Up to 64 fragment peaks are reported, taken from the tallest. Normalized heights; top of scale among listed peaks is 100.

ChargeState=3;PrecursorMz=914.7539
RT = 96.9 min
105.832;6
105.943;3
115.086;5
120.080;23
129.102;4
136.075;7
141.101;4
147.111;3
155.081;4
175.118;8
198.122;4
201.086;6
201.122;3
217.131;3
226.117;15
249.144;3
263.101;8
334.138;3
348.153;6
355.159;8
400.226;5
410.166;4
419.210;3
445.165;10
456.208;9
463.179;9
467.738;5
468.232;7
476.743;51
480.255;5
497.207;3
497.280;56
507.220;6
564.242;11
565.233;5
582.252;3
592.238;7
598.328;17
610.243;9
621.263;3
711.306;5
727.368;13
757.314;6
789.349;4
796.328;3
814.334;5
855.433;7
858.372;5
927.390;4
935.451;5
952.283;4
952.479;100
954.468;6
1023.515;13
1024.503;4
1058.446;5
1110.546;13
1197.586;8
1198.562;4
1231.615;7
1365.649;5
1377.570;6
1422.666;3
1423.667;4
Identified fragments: 175.118 (y1) | 400.226 (y3) | 497.280 (y4) | 249.144 (y4^2) | 598.328 (y5) | 727.368 (y6) | 855.433 (y7) | 952.479 (y8) | 476.743 (y8^2) | 1023.515 (y9) | 1110.546 (y10) | 1197.586 (y11) | 201.086 (b2) | 348.153 (b3) | 463.179 (b4) | 610.243 (b5) | 757.314 (b6) | 814.334 (b7) | 1058.446 (b9) | 1377.570 (b12) | 480.255 (y4-NH3) | 419.210 (y7-H2O^2) | 935.451 (y8-NH3) | 467.738 (y8-H2O^2) | 468.232 (y8-NH3^2) | 445.165 (b4-H2O) | 592.238 (b5-H2O) | 796.328 (b7-H2O) | 582.252 (a5) | 155.081 (int GP) | 198.122 (int PQ-CO) | 226.117 (int PQ) | 263.101 (int FD) | 334.138 (int AFD) | 355.159 (int PQE) | 410.166 (int FDF) | 456.208 (int PQET) | 507.220 (int PFFD) | 564.242 (int PFFDG) | 120.080 (F immonium)
Ranking:
* EAFDFFGPFFDGPASSAPQETPPQR 99%
Mods: none
Calculated mass: 2741.2398 Da
Precursor error: +0.0 ppm
Intensity explained: 82%
Source protein: LIM zinc-binding domain-containing protein (MARPO_0064s0092, A0A2R6WRC7)
Species: Marchantia polymorpha
Neutral mass: 2741.240 Da
Residues whose order the peaks leave open: E1-A2, P8-F9, F10-G12, P13-A14, P23-Q24

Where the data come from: Species of origin: Marchantia polymorpha. The digest was prepared with trypsin. Tandem mass spectra were obtained on Q Exactive Plus by means of HCD fragmentation.